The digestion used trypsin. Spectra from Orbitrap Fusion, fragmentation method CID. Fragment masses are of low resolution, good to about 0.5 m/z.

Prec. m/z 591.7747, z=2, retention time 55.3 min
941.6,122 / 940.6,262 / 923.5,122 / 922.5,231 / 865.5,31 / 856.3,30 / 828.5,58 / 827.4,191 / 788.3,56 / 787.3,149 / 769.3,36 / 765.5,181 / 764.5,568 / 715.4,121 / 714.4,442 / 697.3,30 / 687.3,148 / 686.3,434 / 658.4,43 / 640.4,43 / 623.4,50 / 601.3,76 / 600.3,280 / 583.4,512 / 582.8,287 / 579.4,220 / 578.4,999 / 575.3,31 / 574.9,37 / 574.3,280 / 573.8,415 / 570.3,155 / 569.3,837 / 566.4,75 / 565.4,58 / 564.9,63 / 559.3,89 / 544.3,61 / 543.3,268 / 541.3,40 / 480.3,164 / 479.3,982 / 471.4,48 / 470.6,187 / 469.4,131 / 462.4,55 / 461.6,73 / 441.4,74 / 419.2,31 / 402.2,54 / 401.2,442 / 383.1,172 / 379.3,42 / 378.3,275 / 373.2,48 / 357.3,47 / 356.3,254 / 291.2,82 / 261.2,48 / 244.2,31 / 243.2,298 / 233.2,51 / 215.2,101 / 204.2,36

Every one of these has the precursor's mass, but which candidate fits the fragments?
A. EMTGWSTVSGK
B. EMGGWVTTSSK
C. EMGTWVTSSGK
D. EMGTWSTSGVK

C. Matches (b and y ions) = 9 for A, 4 for B, 12 for C and 8 for D.

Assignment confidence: confident
Annotation:
y2 +GK: 204.2
y3 +S: 291.2
y4 +S: 378.3
y5 +T: 479.3
y6 +V: 578.4
y7 +W: 764.5
y8 +T: 865.5
y9 +G: 922.5
b2 +EM: 261.2
b4 +GT: 419.2
b2-H2O: 243.2
b4-H2O: 401.2
b6-H2O: 686.3
b7-H2O: 787.3
a2: 233.2
precursor-H2O 2+: 582.8
y4 M+1: 379.3
y5 M+1: 480.3
y6 M+1: 579.4
b6-H2O M+1: 687.3
y7 M+1: 765.5
b7-H2O M+1: 788.3
y9 M+1: 923.5